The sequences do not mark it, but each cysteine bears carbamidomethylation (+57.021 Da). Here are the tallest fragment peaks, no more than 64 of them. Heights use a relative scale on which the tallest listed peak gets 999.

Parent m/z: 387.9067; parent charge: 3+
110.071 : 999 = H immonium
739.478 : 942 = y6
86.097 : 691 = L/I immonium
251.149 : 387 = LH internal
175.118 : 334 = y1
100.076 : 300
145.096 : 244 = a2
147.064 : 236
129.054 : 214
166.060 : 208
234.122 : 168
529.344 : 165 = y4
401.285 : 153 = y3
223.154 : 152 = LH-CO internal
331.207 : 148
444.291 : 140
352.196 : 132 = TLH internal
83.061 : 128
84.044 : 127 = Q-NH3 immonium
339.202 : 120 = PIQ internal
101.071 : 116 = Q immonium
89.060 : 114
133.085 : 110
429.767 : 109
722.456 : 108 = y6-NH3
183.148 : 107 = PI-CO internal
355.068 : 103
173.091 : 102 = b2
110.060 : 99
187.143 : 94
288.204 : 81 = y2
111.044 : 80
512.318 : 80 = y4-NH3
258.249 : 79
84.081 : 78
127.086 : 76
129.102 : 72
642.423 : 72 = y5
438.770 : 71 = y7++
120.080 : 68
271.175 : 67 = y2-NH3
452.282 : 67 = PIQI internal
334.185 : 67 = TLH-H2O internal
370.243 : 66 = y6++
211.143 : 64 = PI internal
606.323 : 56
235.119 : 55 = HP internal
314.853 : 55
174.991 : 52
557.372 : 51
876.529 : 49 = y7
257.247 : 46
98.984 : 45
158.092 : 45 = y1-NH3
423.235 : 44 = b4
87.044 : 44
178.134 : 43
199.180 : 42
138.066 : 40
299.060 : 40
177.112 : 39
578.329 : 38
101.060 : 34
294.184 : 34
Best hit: ATLHPIQIIR
Certainty: 99%
Mods: none | Formula: C53H92N16O13 | Error: -4.0 ppm | Share of listed intensity explained: 63% | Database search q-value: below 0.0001 | Protein match: Putative Fe-S oxidoreductase (NITMOv2_4340, A0A0K2GIF4) | Protein's organism: Nitrospira moscoviensis | Precursor neutral mass: 1160.698 Da | Residues whose order the peaks leave open: A1-T2

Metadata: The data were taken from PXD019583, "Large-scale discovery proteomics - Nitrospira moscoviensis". The specimen is from Nitrospira moscoviensis. Sample conditions: run type: fraction series; strain: M-1; genome: NZ_CP011801.1; material: cells; medium: NOB mineral salts medium with nitrite; setting: membrane bioreactor, steady state; extract: soluble protein fraction, high pH reversed-phase fractionated; fraction: high pH fraction 6. The enzyme used for digestion was trypsin. These spectra were measured on Q Exactive.